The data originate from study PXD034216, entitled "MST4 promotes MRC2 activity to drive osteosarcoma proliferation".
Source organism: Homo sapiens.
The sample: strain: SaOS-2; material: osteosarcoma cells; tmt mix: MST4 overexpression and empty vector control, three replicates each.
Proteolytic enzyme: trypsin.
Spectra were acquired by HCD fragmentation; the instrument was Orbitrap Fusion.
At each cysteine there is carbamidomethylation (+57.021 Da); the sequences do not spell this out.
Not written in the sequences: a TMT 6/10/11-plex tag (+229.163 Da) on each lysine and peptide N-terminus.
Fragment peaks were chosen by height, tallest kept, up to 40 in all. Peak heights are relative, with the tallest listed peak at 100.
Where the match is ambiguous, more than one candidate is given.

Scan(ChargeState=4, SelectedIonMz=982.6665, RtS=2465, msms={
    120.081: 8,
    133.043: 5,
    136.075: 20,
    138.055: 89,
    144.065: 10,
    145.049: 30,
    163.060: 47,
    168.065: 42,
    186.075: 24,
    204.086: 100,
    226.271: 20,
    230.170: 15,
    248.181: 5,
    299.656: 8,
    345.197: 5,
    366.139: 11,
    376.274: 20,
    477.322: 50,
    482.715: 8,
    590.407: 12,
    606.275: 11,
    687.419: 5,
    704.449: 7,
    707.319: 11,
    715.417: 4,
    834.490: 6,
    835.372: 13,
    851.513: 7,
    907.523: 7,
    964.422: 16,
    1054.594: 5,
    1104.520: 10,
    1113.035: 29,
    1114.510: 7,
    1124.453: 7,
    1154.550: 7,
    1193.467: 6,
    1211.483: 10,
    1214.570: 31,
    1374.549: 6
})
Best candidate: DTCTQECSYFN(+1702.58)ITK
Estimated confidence: 0.90
Mods: an N-glycan of composition HexNAc2Hex8 on N11 | Formula: C153[13C]8H257N23[15N]2O82S2 | Share of listed intensity explained: 78% | Cleavages seen: 12 of 13 | Protein match: Integrin beta-1 (ITGB1, P05556) | Organism: Homo sapiens
Peak annotations: immonium F 120.081 | immonium C(cam) 133.043 | immonium Y 136.075 | oxonium HexNAc fragment 138.055 | oxonium HexNAc fragment 144.065 | oxonium HexNAc-2H2O 168.065 | oxonium HexNAc-H2O 186.075 | oxonium HexNAc 204.086 | tag ion 230.170 | b1+ 345.197 | oxonium HexHexNAc 366.139 | y1+ 376.274 | y2+ 477.322 | y3+ 590.407 | b3+ 606.275 | y4-NH3+ 687.419 | y4+ 704.449 | b4+ 707.319 | y5-NH3+ 834.490 | b5+ 835.372 | y5+ 851.513 | b6+ 964.422 | Y0++ 1113.035 | b7+ 1124.453 | b8-H2O+ 1193.467 | b8+ 1211.483 | Y1++ 1214.570 | b9+ 1374.549